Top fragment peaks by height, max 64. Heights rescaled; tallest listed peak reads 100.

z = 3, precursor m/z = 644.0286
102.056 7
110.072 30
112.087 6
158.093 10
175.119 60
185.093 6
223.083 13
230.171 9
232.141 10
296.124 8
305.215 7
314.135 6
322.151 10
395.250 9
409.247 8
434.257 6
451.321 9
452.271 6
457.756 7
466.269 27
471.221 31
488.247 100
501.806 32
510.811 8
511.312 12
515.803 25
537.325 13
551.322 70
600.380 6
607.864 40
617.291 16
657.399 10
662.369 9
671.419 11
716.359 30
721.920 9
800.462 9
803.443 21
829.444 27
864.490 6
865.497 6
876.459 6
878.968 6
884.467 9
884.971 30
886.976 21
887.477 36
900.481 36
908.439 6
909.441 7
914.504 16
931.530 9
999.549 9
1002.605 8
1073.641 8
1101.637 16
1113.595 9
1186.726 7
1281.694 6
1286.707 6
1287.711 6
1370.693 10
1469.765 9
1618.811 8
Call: [+304.2071]-RVGAENVAIVEPSER
Estimated probability: 0.99
Theoretical neutral mass: 1929.0604 Da; Cleavages seen: 10 of 14; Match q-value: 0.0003; Organism: Mus musculus; Measured neutral mass: 1929.064 Da; Order taken from the database: G3-E5, P12-E14
Ions assigned:
- Imm-E, 102.056
- Imm-R-NH3, 112.087
- y1-NH3, 158.093
- y1, 175.119
- internal PS, 185.093
- internal EPS-H2O, 296.124
- cleaved tag, 305.215
- internal EPS, 314.135
- b5++, 409.247
- b6-NH3++, 457.756
- b6++, 466.269
- y4-NH3, 471.221
- y4, 488.247
- b7++, 515.803
- b8++, 551.322
- b3-NH3, 600.380
- b9++, 607.864
- y5, 617.291
- b10++, 657.399
- b4-NH3, 671.419
- y6, 716.359
- b11++, 721.920
- b5-NH3, 800.462
- y7, 829.444
- y8, 900.481
- b6-NH3, 914.504
- b6, 931.530
- y9, 999.549
- a8, 1073.641
- b8, 1101.637
- y10, 1113.595
- y13, 1370.693
- y14, 1469.765

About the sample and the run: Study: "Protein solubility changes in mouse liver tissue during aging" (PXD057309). The sample derives from Mus musculus. Conditions of this sample: run type: fraction series; material: liver; fraction: 22. The protease here was trypsin. The mass spectrometer used was Orbitrap Exploris 480, with HCD as the fragmentation method.